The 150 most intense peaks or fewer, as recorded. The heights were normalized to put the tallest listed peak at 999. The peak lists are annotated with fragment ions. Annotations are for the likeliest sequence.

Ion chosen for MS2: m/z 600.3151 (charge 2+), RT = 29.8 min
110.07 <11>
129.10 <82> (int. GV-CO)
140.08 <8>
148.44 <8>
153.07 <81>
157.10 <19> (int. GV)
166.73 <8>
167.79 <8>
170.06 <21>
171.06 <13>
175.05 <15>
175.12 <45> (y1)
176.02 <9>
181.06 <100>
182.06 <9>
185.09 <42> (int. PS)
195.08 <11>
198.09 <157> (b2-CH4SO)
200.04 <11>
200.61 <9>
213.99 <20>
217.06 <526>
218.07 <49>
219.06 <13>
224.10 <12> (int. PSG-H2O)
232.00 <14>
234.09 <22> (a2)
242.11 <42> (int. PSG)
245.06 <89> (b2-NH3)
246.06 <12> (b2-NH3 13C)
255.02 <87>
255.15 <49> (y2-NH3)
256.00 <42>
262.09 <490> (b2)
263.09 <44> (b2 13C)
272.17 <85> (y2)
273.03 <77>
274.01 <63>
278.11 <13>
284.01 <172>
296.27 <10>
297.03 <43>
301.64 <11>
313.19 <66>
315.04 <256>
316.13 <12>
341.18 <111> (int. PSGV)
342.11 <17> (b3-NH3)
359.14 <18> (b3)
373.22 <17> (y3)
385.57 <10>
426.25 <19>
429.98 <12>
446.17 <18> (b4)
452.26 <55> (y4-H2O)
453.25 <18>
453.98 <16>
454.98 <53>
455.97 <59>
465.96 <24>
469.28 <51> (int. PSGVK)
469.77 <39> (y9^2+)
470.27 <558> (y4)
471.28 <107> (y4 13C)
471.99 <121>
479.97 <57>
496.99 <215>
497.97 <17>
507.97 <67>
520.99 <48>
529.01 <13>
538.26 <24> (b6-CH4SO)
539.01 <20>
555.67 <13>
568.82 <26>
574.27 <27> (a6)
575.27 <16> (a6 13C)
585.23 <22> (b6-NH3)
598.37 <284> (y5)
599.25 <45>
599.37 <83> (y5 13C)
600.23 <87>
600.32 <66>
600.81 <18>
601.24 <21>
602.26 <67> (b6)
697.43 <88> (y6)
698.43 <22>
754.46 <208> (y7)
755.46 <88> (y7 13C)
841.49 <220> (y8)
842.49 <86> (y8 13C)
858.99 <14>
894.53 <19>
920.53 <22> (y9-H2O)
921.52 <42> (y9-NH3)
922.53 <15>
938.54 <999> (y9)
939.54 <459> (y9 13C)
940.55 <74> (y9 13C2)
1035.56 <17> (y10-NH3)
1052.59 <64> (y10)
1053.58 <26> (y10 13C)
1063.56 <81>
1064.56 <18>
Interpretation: M[Oxidation]NPSGVKPTPR
Certainty: 0.99
Modifications: oxidation on M1
Bond coverage: 10 of 10
From protein: Kelch domain-containing protein 4 (KLHDC4, Q8TBB5)
Protein's organism: Homo sapiens
Neutral mass: 1198.616 Da
Stretches of unproven order: none

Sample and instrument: Species of origin: Homo sapiens. Sample details: strain: HEK293T; material: cells; method: Q Exactive, data-dependent MS/MS. Proteins were cut into peptides with trypsin. Frag. method: HCD.